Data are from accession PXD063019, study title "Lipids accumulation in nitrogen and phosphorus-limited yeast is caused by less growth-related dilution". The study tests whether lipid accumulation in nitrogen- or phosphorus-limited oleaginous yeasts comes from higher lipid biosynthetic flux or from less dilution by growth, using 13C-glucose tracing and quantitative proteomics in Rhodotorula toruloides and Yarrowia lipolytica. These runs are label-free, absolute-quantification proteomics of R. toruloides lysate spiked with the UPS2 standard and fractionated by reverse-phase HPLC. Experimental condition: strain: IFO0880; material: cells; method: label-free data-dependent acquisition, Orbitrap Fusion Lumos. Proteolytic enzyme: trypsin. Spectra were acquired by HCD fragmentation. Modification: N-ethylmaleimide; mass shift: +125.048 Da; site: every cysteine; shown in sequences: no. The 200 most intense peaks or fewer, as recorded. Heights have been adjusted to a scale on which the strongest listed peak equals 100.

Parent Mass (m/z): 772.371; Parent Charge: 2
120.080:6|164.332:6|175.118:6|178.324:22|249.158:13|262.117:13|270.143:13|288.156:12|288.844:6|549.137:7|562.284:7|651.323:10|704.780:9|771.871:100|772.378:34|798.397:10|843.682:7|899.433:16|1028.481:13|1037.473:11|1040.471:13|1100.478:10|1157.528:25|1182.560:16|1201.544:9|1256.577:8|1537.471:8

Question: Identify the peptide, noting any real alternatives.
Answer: SSLVEETFYQGQR (0.99)

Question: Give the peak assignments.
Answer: y1 = 175.118 | y5 = 651.323 | y6 = 798.397 | y7 = 899.433 | y8 = 1028.481 | y9 = 1157.528 | y10 = 1256.577 | b3 = 288.156 | b3-H2O = 270.143 | p 2+ = 772.378 | F immonium = 120.080

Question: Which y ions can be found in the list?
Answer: y1, y5, y6, y7, y8, y9 and y10.